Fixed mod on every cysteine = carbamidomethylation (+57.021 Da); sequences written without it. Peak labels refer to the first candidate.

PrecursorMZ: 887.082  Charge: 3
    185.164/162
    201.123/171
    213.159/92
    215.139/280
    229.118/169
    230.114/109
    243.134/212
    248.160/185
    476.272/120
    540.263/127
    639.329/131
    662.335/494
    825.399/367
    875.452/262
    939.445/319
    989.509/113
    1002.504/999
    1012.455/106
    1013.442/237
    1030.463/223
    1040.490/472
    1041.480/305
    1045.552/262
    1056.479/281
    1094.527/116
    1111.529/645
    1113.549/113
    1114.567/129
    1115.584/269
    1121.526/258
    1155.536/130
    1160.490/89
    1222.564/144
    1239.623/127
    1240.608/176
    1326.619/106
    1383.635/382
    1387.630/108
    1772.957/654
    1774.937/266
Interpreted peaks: y2 248.160, y4 476.272, y6 662.335, y7 825.399, y8 939.445, y9 1040.490, y10 1111.529, y12 1326.619, y13 1383.635, b2 243.134, b8 1030.463, y11-NH3 1222.564, b8-H2O 1012.455, b8-NH3 1013.442, a2 215.139, internal DL-CO 201.123, internal DL 229.118
Best match: EILENWNMFVGSQATNYGEDLTK (99%)
Modifications: none; Elemental formula: C117H175N29O40S; Explained intensity: 47%; Cleavages seen: 11 of 22; Protein match: Reticulocalbin 3, EF-hand calcium binding domain (rcn3, Q6IQR6); Neutral mass: 2658.224 Da; Stretches of unproven order: E1-I2, L3-M8, F9-V10, S12-Q13, G18-E19, D20-L21, T22-K23

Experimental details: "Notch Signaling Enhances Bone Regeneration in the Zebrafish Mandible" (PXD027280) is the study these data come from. This sample is of Danio rerio origin. Digestion: trypsin. These spectra were measured on Q Exactive HF. Fragment peaks have been charge-reduced to 1+ wherever their charge could be determined.